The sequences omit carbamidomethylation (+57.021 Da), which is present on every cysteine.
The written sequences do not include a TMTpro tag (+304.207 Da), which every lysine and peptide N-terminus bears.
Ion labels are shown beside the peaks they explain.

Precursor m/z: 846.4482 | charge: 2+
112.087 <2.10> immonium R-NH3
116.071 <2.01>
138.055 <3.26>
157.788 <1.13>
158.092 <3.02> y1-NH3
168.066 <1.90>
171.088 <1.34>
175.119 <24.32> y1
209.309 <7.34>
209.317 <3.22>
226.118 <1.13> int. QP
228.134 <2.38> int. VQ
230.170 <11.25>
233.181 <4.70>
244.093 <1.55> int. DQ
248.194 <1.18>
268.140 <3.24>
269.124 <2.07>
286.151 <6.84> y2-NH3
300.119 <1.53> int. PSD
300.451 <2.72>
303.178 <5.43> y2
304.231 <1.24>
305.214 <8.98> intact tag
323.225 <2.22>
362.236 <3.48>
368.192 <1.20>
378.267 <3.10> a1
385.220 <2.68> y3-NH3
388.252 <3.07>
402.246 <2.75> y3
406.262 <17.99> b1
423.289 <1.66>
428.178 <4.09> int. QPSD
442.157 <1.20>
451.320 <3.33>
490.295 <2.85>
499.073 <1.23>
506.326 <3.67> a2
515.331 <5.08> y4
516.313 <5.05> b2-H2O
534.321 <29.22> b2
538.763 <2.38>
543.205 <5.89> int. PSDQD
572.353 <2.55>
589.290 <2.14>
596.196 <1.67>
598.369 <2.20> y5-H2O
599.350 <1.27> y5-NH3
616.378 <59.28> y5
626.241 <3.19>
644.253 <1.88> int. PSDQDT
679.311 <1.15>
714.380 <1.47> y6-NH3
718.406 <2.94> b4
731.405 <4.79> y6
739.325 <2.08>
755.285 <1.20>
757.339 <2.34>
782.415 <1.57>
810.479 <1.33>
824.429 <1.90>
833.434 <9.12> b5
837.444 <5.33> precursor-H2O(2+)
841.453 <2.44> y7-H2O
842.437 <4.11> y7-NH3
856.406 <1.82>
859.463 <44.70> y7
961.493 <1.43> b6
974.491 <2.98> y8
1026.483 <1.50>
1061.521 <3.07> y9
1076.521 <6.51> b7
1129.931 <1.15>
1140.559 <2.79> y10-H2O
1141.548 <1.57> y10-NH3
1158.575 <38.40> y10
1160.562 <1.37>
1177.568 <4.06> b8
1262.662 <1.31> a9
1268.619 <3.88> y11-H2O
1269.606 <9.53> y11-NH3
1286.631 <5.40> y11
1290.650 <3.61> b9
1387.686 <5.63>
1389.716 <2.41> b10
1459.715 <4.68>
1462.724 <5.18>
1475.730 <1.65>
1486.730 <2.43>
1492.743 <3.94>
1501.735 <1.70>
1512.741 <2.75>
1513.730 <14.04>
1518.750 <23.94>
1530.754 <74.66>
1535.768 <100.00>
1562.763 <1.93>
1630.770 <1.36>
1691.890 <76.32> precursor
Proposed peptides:
#1 TQPSDQDTLVQR 99%
Molecular formula: C64[13C]7H119N19[15N]2O26; Backbone bonds with an ion: 11 of 11; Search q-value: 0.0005; Organism: Homo sapiens; Precursor neutral mass: 1690.882 Da; Specificity: one end was not made by the enzyme

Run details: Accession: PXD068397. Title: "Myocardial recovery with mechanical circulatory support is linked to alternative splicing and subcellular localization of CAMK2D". organism=Homo sapiens. Digestion enzyme: trypsin. Mass spectrometer used: Q Exactive HF-X. Fragments with a clear isotope pattern were recalculated as singly charged ions.